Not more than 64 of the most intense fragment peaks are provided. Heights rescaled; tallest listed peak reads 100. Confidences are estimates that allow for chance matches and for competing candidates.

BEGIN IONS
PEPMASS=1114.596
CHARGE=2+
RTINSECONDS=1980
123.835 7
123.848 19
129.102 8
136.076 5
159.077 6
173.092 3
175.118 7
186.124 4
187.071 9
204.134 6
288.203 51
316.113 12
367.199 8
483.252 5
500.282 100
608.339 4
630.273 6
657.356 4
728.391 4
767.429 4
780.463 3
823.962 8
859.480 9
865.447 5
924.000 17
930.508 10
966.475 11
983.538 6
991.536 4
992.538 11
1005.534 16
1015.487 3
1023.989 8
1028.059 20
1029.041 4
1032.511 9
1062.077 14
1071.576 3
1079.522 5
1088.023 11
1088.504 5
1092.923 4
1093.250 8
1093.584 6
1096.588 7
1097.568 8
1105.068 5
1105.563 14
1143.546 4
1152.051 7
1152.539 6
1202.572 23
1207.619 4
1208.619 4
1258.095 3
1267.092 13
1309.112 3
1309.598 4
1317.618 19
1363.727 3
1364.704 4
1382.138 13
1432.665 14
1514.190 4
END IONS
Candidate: SRLHYAHKELQGLLAEYLS
Chance of being right: 99%
Mods: none
Molecular formula: C101H158N28O29
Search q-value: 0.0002
Species: Akkermansia muciniphila
Precursor neutral mass: 2227.177 Da
Explained peaks:
  657.356 b5
  728.391 b6 +A
  865.447 b7 +H
  1363.727 b11
  767.429 b13 2+ +GL
  823.962 b14 2+ +L
  859.480 b15 2+ +A
  924.000 b16 2+ +E
  1005.534 b17 2+ +Y
  1062.077 b18 2+ +L
  1105.563 b9-NH3
  136.076 Imm-Y

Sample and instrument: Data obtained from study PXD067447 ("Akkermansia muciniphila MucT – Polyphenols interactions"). The sample analysed here came from Akkermansia muciniphila ATCC BAA-835. Recorded for this sample: strain: MucT (ATCC BAA-835); material: cells; medium: basal medium; treatment: vehicle control; time: 21 h. Digestion of the proteins employed trypsin. Spectra from Orbitrap Exploris 480, fragmentation method HCD.